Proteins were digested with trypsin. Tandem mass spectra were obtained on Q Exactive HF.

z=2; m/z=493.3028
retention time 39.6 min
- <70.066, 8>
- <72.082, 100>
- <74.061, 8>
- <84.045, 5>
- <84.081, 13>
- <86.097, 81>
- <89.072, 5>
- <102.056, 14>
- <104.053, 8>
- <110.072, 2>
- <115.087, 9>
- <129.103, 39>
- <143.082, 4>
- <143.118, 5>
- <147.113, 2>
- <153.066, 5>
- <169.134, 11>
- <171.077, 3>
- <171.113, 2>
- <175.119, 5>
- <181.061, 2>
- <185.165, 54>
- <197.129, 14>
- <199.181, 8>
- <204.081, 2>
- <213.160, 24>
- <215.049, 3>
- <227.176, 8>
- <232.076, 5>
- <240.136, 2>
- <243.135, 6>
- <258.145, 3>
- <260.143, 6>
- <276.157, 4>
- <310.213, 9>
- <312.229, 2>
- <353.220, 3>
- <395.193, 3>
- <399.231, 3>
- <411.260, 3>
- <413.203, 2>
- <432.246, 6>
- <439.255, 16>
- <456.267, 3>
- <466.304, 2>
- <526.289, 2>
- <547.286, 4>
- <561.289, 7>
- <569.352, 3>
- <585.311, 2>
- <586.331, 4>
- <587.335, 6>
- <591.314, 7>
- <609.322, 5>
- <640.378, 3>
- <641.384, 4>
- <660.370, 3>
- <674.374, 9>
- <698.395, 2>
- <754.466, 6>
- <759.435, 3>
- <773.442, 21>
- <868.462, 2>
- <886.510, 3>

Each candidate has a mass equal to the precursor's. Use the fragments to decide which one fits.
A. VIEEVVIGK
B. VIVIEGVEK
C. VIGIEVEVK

Answer: B

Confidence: 0.99
Ions assigned: 147.11 y1 | 276.16 y2 | 432.25 y4 | 561.29 y5 | 674.37 y6 | 773.44 y7 | 213.16 b2 | 312.23 b3 | 129.10 y1-H2O | 258.15 y2-H2O | 185.17 a2 | 243.14 int. IE | 72.08 imm V | 84.05 imm E-H2O | 84.08 imm K-NH3 | 86.10 imm L/I | 102.06 imm E